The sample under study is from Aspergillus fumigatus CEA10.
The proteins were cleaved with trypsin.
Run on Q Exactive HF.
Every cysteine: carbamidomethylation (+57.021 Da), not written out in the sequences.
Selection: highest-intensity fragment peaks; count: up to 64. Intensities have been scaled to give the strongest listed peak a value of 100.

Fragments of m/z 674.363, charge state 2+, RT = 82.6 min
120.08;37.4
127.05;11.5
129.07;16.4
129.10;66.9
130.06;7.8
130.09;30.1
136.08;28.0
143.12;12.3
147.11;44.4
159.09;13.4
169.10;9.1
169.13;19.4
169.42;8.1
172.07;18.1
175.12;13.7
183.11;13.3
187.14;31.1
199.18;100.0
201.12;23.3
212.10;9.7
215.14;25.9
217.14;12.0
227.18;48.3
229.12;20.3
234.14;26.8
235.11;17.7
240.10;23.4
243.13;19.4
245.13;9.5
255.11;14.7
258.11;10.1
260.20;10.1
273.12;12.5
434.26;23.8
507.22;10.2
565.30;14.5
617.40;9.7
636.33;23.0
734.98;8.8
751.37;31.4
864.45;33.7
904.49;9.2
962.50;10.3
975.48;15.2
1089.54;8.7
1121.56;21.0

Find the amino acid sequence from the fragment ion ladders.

The neutral mass calculated from the precursor m/z 674.363 and charge 2+ is 1346.711 Da.

y-ion series, C-terminus onward, starting at 19.018 (water plus a proton):
y1 147.11: +128.09 = K
y2 234.14: +87.03 = S
y4 434.26: +200.12 = a gap that may be L/I + S, or T + V (this step gives no order)
y5 565.30: +131.04 = M
y6 636.33: +71.03 = A
y7 751.37: +115.04 = D
y8 864.45: +113.08 = L/I
y10 1121.56: +257.11 = a gap that may be A + W, or E + Q (this step gives no order)
Last y -> MH+ (whole peptide): 226.16 = possibly L/I + L/I

So far the sequence reads {226.16}{257.11}LDAM{200.12}SK, with masses in place of the unread parts. Each L may be isoleucine.

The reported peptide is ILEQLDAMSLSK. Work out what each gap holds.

226.16 Da is IL, whose residues add up to 226.168.
257.11 Da is EQ, whose residues add up to 257.101.
200.12 Da is SL, whose residues add up to 200.116.
The peptide's calculated mass is 1346.712 Da.

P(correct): 99%
Peaks accounted for: 129.10 is y1-H2O; 130.09 is y1-NH3; 147.11 is y1; 183.11 is internal SL-H2O; 199.18 is a2; 201.12 is internal SL; 215.14 is internal LE-CO; 227.18 is b2; 229.12 is internal LD; 234.14 is y2; 240.10 is internal EQ-H2O; 243.13 is internal LE; 258.11 is internal EQ; 434.26 is y4; 565.30 is y5; 636.33 is y6; 751.37 is y7; 864.45 is y8; 975.48 is y9-NH3; 1121.56 is y10